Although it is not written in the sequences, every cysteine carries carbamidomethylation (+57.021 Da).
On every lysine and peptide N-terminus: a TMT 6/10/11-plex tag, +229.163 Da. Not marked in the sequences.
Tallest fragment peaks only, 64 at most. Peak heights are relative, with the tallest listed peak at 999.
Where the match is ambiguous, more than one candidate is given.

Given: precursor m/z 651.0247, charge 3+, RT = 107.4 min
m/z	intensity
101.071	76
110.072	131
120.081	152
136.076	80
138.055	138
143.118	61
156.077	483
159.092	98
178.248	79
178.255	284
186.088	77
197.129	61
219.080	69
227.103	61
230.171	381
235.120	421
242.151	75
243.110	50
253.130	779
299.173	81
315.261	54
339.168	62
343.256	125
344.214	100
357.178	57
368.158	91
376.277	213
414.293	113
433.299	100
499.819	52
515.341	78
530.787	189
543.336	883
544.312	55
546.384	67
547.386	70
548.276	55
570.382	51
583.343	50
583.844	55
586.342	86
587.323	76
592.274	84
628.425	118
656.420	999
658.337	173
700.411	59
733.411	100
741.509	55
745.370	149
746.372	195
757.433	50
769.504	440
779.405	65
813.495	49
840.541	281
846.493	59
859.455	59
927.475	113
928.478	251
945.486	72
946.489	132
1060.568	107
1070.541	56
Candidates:
1. LAEIIAM(+15.99)GQGIQIDPH (prob. 99%)
PTMs: oxidation on M7
Chemical formula: C83[13C]4H144N21[15N]O26S
Calculated monoisotopic mass: 1950.0447 Da
Mass error: +3.9 ppm
Cleavages seen: 10 of 15
Source protein: Alpha-1,4 glucan phosphorylase (Dhaf_3199, B8G1G6)
Specificity: one end was not made by the enzyme
Order not shown by the fragments: M7-Q9, G10-I13
Fragment annotation: {"156.077": "y1+ +H", "253.130": "y2+ +P", "368.158": "y3+ +D", "779.405": "y7+", "343.256": "b1+ +L", "414.293": "b2+ +A", "543.336": "b3+ +E", "656.420": "b4+ +I", "769.504": "b5+ +I", "840.541": "b6+ +A", "235.120": "y2-H2O+", "592.274": "y5-NH3+", "315.261": "a1+", "515.341": "a3+", "628.425": "a4+", "741.509": "a5+", "186.088": "internal GQ", "219.080": "internal AM(+15.99)", "242.151": "internal IQ", "243.110": "internal GQG", "299.173": "internal QGI", "357.178": "internal QID", "101.071": "immonium Q", "110.072": "immonium H", "230.171": "cleaved tag"}

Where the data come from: Taxon: Desulfitobacterium hafniense DCB-2. The digest was prepared with trypsin. How were the spectra acquired? On Orbitrap Fusion Lumos, using HCD.